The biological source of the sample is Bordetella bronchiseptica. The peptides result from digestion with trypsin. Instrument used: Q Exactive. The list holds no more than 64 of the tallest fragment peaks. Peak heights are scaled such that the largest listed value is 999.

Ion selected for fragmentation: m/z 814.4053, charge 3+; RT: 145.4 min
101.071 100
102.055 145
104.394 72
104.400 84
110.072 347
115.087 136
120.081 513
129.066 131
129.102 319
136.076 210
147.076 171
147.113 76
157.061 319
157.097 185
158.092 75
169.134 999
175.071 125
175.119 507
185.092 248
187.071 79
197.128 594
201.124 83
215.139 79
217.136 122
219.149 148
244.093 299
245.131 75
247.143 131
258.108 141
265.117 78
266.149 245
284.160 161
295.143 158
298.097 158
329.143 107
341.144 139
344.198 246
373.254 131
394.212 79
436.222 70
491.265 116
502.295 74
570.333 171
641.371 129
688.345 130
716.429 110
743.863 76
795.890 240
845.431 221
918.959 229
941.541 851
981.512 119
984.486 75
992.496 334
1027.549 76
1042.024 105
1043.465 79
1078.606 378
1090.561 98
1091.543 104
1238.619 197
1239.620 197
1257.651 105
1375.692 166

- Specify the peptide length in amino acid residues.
  21 amino acid residues.

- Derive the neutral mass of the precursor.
  First m/z − 1.00728, then × 3: 2440.194 Da.

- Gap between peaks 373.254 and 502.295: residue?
  The peaks are 129.041 apart, matching glutamate (E) with residue mass 129.043.

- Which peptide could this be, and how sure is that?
  SSSPVFFVSQHC[Carbamidomethyl]HPQTLEVVR
Confidence: 99%
Other contenders: -

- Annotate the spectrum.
  169.13 is PV-CO internal | 941.54 is y8+ | 197.13 is PV internal | 120.08 is imm(F) | 175.12 is y1+ | 1078.61 is y9+ | 110.07 is imm(H) | 992.50 is y16++ | 157.06 is b2-H2O+ | 244.09 is b3-H2O+ | 185.09 is SP internal | 344.20 is PVF internal | 266.15 is SPV-H2O internal | 795.89 is y13++ | 918.96 is y15++ | 845.43 is y14++ | 1239.62 is y10+ M+1 | 1238.62 is y10+ | 157.10 is SP-CO internal | 147.08 is a2+ | 1375.69 is y11+ | 284.16 is SPV internal | 295.14 is FF internal | 298.10 is HC[Carbamidomethyl] internal | 219.15 is VF-CO internal | 102.06 is imm(E) | 341.14 is b4-H2O+ | 247.14 is VF internal | 373.25 is y3+ | 688.35 is y11++ | 175.07 is b2+ | 491.27 is PVFF internal | 716.43 is y6+ | 1042.02 is y17++ | 101.07 is imm(Q) | 1090.56 is y18++ | 394.21 is VFF internal | 215.14 is TL internal | 743.86 is y12-NH3++ | 158.09 is y1-NH3+ | 502.30 is y4+

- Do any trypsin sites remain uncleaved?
  None.

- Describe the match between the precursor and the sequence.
  The calculated m/z equals 814.4059; accordingly, the error equals -0.7 ppm.